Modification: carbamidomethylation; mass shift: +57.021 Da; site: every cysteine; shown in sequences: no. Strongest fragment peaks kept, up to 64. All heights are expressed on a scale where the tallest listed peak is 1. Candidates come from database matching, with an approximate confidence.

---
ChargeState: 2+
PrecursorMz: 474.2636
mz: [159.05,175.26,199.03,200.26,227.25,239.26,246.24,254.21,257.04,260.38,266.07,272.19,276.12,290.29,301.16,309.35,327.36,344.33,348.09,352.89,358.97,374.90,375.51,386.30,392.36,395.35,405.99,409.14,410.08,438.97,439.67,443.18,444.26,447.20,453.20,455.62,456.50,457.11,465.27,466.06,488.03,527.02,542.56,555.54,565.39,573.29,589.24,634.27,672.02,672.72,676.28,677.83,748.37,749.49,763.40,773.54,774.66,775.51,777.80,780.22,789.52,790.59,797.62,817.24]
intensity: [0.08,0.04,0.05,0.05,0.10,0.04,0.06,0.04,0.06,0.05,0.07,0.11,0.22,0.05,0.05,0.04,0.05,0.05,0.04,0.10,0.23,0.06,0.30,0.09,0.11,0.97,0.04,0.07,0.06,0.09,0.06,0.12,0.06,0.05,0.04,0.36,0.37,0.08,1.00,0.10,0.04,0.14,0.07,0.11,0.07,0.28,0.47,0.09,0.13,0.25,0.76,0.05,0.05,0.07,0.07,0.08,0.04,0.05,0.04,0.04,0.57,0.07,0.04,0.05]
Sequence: SALSDVVTR (99%)
PTMs: none; Theoretical neutral mass: 946.5084 Da; Backbone bonds with an ion: 6 of 8; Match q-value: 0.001; Taxon: Serendipita vermifera; Residues the ladder does not order: S1-A2, D5-V6
Ions assigned: {"b2": 159.05, "y1": 175.26, "b3-H2O": 254.21, "b3": 272.19, "y2": 276.12, "b4": 358.97, "y7-H2O^2+": 386.30, "y7^2+": 395.35, "prec-H2O^2+": 465.27, "b6": 573.29, "y5": 589.24, "y6": 676.28, "b8": 773.54, "b8 iso1": 774.66, "y7": 789.52, "y7 iso1": 790.59}

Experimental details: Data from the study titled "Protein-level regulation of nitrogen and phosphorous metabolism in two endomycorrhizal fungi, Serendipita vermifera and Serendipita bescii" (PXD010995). Taxon: Serendipita vermifera MAFF 305830. Recorded for this sample: method: 2D LC-MS/MS, LTQ Orbitrap. The digest was prepared with trypsin. MS2 resolution: low (0.5 m/z tolerance).